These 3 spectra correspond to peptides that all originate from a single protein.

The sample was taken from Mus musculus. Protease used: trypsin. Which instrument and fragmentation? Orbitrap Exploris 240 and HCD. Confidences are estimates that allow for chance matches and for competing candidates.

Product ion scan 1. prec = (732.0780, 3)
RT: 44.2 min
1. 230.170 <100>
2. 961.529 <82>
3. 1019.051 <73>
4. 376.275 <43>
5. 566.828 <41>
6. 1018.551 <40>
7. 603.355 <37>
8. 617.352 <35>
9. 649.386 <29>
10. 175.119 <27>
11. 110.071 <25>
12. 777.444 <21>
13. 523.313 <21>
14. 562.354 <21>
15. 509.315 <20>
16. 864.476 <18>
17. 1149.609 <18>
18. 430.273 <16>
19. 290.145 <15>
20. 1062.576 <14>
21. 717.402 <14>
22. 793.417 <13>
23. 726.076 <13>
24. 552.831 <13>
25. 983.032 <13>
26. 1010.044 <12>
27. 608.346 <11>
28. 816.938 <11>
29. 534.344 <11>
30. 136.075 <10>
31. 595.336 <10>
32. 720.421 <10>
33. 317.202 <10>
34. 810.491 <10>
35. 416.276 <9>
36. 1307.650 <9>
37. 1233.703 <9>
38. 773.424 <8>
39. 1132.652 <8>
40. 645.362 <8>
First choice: (tmt)-SANK(tmt)WSTPSGASWK(tmt) (99%)
Peak assignments: {"230.170": "intact tag", "317.202": "b1", "376.275": "y1", "430.273": "b4++", "523.313": "b5++", "562.354": "y2", "566.828": "b6++", "608.346": "b7-H2O++", "617.352": "b7++", "649.386": "y3", "720.421": "y4", "726.076": "prec-H2O+++", "773.424": "b11++", "777.444": "y5", "816.938": "b12++", "864.476": "y6", "961.529": "y7", "1062.576": "y8", "1132.652": "b6", "1149.609": "y9", "1233.703": "b7"}

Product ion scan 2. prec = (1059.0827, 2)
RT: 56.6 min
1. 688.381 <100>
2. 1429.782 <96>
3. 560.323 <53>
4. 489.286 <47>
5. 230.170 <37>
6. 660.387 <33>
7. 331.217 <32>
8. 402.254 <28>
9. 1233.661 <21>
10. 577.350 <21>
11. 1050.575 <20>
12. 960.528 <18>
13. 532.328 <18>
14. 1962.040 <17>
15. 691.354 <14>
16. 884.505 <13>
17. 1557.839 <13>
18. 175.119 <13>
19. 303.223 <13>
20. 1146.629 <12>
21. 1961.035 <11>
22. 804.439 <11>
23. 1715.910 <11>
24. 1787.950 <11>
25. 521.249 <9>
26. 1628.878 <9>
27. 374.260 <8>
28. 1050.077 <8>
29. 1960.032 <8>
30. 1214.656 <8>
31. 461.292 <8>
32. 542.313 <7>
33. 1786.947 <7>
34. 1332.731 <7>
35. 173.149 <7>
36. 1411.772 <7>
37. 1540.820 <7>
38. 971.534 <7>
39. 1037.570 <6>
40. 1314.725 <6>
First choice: (tmt)-TASAQPVSSVGVLGLGTMGR (99%)
Peak assignments: {"175.119": "y1", "230.170": "intact tag", "303.223": "a1", "331.217": "b1", "374.260": "a2", "402.254": "b2", "461.292": "a3", "489.286": "b3", "521.249": "y5", "532.328": "a4", "542.313": "b4-H2O", "560.323": "b4", "660.387": "a5", "688.381": "b5", "691.354": "y7", "804.439": "y8", "884.505": "b7", "960.528": "y10", "971.534": "b8", "1050.077": "prec-H2O++", "1050.575": "prec-NH3++", "1146.629": "y12", "1214.656": "b11", "1233.661": "y13", "1314.725": "y14-H2O", "1332.731": "y14", "1411.772": "y15-H2O", "1429.782": "y15", "1540.820": "y16-NH3", "1557.839": "y16", "1628.878": "y17", "1715.910": "y18", "1786.947": "y19", "1787.950": "y19 M+1"}

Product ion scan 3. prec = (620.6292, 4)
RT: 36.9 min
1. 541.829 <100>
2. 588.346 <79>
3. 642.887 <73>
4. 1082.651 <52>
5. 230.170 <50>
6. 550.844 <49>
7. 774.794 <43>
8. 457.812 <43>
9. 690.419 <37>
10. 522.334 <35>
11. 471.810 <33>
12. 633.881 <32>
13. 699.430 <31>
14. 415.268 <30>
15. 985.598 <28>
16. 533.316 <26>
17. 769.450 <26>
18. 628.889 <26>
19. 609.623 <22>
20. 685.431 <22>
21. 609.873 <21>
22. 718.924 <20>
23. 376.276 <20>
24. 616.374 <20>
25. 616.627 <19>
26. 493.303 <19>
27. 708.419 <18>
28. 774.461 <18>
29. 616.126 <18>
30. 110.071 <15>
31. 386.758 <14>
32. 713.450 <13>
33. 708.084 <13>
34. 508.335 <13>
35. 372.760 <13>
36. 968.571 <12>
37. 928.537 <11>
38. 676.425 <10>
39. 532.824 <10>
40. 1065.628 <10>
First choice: (tmt)-K(tmt)GQGLTGPSLPPGTPTRK(tmt) (99%)
Peak assignments: {"230.170": "intact tag", "376.276": "y1", "386.758": "b3++", "415.268": "b4++", "471.810": "b5++", "493.303": "y7++", "522.334": "b6++", "532.824": "y8-H2O++", "533.316": "y8-NH3++", "541.829": "y8++", "550.844": "b7++", "616.126": "prec-H2O++++", "616.374": "prec-NH3++++", "616.627": "prec-NH3++++ M+1", "633.881": "b9-H2O++", "642.887": "b9++", "690.419": "y11++", "699.430": "b10++", "713.450": "y4-NH3", "718.924": "y12++", "769.450": "y13++", "968.571": "y7-NH3", "985.598": "y7", "1065.628": "y8-NH3", "1082.651": "y8"}

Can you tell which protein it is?
Peroxisomal bifunctional enzyme (Ehhadh, Q9DBM2).

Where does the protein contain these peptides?
SANKWSTPSGASWK (275-288), TASAQPVSSVGVLGLGTMGR (289-308), KGQGLTGPSLPPGTPTRK (530-547).

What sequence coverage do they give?
Residues covered: 52; residues in the protein: 718; coverage: 7%.